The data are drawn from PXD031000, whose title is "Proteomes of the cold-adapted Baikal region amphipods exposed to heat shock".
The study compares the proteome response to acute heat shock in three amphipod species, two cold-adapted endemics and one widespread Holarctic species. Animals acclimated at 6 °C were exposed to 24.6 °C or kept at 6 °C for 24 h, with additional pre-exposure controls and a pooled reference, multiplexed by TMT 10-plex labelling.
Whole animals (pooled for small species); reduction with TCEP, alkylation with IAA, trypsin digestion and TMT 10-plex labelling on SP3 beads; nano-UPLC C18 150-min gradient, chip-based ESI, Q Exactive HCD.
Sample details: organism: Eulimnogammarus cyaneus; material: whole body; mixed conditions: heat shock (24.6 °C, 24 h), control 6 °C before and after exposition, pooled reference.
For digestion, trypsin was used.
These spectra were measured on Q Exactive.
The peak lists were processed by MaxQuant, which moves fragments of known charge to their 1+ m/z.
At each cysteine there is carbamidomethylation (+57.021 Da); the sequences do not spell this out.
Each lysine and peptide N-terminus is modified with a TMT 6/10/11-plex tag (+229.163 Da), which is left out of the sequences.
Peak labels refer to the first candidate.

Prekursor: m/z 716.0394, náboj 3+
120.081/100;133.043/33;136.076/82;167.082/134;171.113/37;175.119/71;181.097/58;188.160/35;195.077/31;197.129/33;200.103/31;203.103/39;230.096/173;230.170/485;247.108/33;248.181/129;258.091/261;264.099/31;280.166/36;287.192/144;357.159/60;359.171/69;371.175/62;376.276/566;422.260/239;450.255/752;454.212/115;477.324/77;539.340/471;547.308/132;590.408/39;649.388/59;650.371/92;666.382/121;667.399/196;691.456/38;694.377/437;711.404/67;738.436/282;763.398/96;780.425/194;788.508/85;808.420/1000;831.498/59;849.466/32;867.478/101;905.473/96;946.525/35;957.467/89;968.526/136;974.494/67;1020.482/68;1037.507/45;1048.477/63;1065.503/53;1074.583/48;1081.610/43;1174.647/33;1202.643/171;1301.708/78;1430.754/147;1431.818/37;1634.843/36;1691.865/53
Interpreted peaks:
376.276 y1+ +K
539.340 y2+ +Y
667.399 y3+ +Q
738.436 y4+ +A
867.478 y5+ +E
968.526 y6+ +T
1081.610 y7+ +L
287.192 b1+ +G
450.255 b2+ +Y
547.308 b3+ +P
694.377 b4+ +F
808.420 b5+ +N
905.473 b6+ +P
1065.503 b7+ +C
649.388 y3-H2O+
650.371 y3-NH3+
849.466 y5-H2O+
1048.477 b7-NH3+
422.260 a2+
666.382 a4+
780.425 a5+
1037.507 a7+
200.103 internal AQ
230.096 internal PC-CO
258.091 internal PC
359.171 internal PFN
371.175 internal PCL
120.081 immonium F
133.043 immonium C(cam)
136.076 immonium Y
230.170 whole tag
Call: GYPFNPCLTEAQYK
Assignment confidence: very strong
PTMs: only the fixed ones; Molecular formula: C93[13C]8H150N20[15N]2O27S; Theoretical neutral mass: 2145.0971 Da; Error: -0.3 ppm; Explained intensity: 75%; Bonds covered: 13 of 13; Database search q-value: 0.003; Peptide ends: one end was not made by the enzyme